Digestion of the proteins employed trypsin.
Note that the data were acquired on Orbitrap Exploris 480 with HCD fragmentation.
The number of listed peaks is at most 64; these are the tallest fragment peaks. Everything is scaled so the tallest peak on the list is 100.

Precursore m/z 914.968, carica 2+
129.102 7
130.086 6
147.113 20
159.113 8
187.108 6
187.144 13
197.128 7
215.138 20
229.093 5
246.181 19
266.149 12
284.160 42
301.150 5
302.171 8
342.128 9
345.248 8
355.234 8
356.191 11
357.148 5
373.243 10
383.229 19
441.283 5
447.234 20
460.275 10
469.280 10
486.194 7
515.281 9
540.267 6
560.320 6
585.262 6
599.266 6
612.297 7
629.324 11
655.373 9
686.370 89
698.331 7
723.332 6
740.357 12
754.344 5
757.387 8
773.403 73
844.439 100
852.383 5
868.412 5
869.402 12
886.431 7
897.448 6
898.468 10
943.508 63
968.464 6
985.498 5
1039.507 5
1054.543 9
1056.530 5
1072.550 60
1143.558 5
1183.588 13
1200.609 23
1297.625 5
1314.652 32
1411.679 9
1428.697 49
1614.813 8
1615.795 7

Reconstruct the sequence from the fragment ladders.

Since the precursor at m/z 914.968 has charge 2+, its neutral mass is 1827.921 Da.

Starting from water plus a proton (19.018), the y series reads from the C-terminus:
y1 147.113: +128.095 = K
y2 246.181: +99.068 = V
y3 345.248: +99.067 = V
y4 460.275: +115.027 = D
y6 686.370: +226.095 = a gap that may be E + P (this step gives no order)
y7 773.403: +87.033 = S
y8 844.439: +71.036 = A
y9 943.508: +99.069 = V
y10 1072.550: +129.042 = E
y11 1200.609: +128.059 = Q
y12 1314.652: +114.043 = N
y13 1428.697: +114.045 = N
Step from the final y ion to the whole peptide (MH+): 400.23 = a gap (residues unknown)

In the b series, reading runs from the N-terminus and begins at a proton (1.007):
b2 215.138: +214.131 = a gap that may be L/I + T (this step gives no order)
b3 302.171: +87.033 = S
b5 515.281: +213.110 = a gap that may be G + R, or N + V (this step gives no order)
b6 629.324: +114.043 = N
b7 757.387: +128.063 = Q
b8 886.431: +129.044 = E
b9 985.498: +99.067 = V
b10 1056.530: +71.032 = A
b11 1143.558: +87.028 = S

Joining the ladders at b 302.171 and y 1428.697: 99.07 = V

These steps get as far as [214.131]SVNNQEVAS[226.095]DVVK, leaving the gaps open.

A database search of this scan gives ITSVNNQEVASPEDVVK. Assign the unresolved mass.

Gap 214.131 -> IT (214.132)
Gap 226.095 -> PE (226.095)
The whole peptide comes to 1827.921 Da, against 1827.921 measured.

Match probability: 99%
Peaks accounted for: 129.102: y1-H2O, 130.086: y1-NH3, 147.113: y1, 159.113: internal SV-CO, 187.108: internal SV, 187.144: a2, 197.128: b2-H2O, 215.138: b2, 229.093: internal NN, 246.181: y2, 284.160: b3-H2O, 301.150: internal SVN, 302.171: b3, 342.128: internal PED, 345.248: y3, 383.229: b4-H2O, 460.275: y4, 486.194: internal NNQE, 515.281: b5, 540.267: internal PEDVV, 612.297: b6-NH3, 629.324: b6, 686.370: y6, 740.357: b7-NH3, 757.387: b7, 773.403: y7, 844.439: y8, 868.412: b8-H2O, 869.402: b8-NH3, 886.431: b8, 943.508: y9, 968.464: b9-NH3, 985.498: b9, 1039.507: b10-NH3, 1054.543: y10-H2O, 1056.530: b10, 1072.550: y10, 1143.558: b11, 1183.588: y11-NH3, 1200.609: y11, 1297.625: y12-NH3, 1314.652: y12, 1411.679: y13-NH3, 1428.697: y13